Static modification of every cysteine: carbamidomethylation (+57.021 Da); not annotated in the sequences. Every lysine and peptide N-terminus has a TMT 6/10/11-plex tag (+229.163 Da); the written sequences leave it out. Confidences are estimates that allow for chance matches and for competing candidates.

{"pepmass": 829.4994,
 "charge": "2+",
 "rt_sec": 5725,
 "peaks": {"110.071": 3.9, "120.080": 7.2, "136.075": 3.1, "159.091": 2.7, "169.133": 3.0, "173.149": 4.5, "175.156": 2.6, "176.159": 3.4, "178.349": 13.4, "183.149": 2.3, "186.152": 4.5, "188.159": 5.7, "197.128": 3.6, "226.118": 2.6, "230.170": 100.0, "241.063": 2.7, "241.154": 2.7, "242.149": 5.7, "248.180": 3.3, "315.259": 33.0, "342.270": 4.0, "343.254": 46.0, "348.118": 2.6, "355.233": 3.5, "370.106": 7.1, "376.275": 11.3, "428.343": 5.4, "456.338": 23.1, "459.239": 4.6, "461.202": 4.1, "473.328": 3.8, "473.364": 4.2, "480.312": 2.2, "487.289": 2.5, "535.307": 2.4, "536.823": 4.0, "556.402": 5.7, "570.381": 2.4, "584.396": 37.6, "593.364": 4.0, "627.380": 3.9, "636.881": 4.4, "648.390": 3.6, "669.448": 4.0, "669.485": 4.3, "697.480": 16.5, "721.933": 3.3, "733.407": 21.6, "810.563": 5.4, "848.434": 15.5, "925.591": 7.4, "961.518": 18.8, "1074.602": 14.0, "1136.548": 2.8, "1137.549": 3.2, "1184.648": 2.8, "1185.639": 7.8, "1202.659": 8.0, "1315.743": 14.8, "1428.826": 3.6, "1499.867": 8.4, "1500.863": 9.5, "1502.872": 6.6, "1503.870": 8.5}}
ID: IIQLLDD[Dehydrated]YPK
Posterior probability: 0.90
Close rivals: nothing close
Molecular formula: C73[13C]8H130N14[15N]2O20
Theoretical neutral mass: 1656.9856 Da
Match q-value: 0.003
Observed mass: 1656.984 Da
Residues the ladder does not order: D7-Y8
Assigned peaks: cleaved tag = 230.170, b1 = 343.254, b3 = 584.396, a1 = 315.259, b2 = 456.338, y4 = 733.407, y6 = 961.518, b4 = 697.480, y5 = 848.434, y9 = 1315.743, y7 = 1074.602, y1 = 376.275, y8 = 1202.659, y8-NH3 = 1185.639, b6 = 925.591, internal IQ = 242.149, a3 = 556.402, b5 = 810.563, a2 = 428.343, a4 = 669.485, y2 = 473.328, internal IQL = 355.233, imm Y = 136.075, y8-H2O = 1184.648

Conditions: Organisms in this study: Homo sapiens and Mus musculus. Recorded for this sample: material: patient-derived xenograft tumor; clinical group: ER-positive breast cancer; fraction: 04. The proteins had been digested by trypsin. Instrument: LTQ Orbitrap; fragmentation: HCD.